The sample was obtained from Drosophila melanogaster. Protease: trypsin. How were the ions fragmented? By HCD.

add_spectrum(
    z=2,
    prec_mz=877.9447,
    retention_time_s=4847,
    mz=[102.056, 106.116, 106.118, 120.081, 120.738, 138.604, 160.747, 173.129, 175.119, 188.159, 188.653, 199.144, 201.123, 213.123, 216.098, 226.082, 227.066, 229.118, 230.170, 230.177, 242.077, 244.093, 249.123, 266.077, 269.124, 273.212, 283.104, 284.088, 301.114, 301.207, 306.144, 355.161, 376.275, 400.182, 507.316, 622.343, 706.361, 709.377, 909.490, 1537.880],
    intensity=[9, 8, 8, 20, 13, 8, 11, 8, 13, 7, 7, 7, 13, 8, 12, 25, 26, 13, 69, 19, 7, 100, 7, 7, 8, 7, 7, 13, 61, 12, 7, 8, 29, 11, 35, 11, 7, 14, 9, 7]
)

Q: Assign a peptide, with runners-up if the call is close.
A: NEGVVEFASLSDMK(+229.16) [99%]

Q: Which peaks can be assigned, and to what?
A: 244.09 [b2+], 230.17 [whole tag], 301.11 [b3+], 507.32 [y2+], 376.28 [y1+], 227.07 [b2-NH3+], 226.08 [b2-H2O+], 120.08 [immonium F], 709.38 [y4+], 229.12 [int. VE], 201.12 [int. SL], 284.09 [b3-NH3+], 216.10 [a2+], 622.34 [y3+], 400.18 [b4+], 102.06 [immonium E], 909.49 [y6+], 173.13 [int. SL-CO], 306.14 [int. FAS], 199.14 [int. VV], 283.10 [b3-H2O+]

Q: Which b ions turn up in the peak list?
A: b2, b3 and b4.

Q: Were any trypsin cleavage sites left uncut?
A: No missed sites.

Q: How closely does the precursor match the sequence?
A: Computed m/z 877.9452, giving -0.6 ppm error.